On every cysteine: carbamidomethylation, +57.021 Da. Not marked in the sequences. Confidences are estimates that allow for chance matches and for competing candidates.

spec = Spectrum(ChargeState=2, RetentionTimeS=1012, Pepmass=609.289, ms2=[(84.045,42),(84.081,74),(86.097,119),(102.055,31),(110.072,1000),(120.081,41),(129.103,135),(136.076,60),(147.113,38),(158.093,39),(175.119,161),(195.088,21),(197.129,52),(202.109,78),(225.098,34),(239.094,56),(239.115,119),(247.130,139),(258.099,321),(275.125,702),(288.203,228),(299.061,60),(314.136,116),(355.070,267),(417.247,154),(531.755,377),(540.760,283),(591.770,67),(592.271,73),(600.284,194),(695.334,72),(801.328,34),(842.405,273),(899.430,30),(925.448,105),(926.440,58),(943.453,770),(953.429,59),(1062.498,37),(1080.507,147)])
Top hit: HHTFYN[+0.9840]ELR
Match confidence: confident, 99%
PTMs: deamidation on N6
Formula: C55H76N16O16
Explained intensity: 77%
Cleavages seen: 7 of 8
Observed mass: 1216.563 Da
Ions assigned: immonium E-H2O (84.045) | immonium L/I (86.097) | immonium E (102.055) | immonium H (110.072) | immonium F (120.081) | immonium Y (136.076) | y1-NH3 (158.093) | y1 (175.119) | internal-HT (239.115) | a2 (247.130) | b2 (275.125) | y2 (288.203) | y3 (417.247) | y8-H2O++ (531.755) | y8++ (540.760) | parent-H2O++ (600.284) | y5 (695.334) | b6 (801.328) | y6 (842.405) | y7-H2O (925.448) | y7 (943.453) | y8-H2O (1062.498) | y8 (1080.507)

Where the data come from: In terms of species, the sample is from Homo sapiens. Conditions of this sample: run type: fraction series; strain: Hep3B; material: cells; health: hepatocellular carcinoma; method: Q Exactive, data-dependent LC-MS/MS; fraction: fraction 23. The fragments were produced by HCD.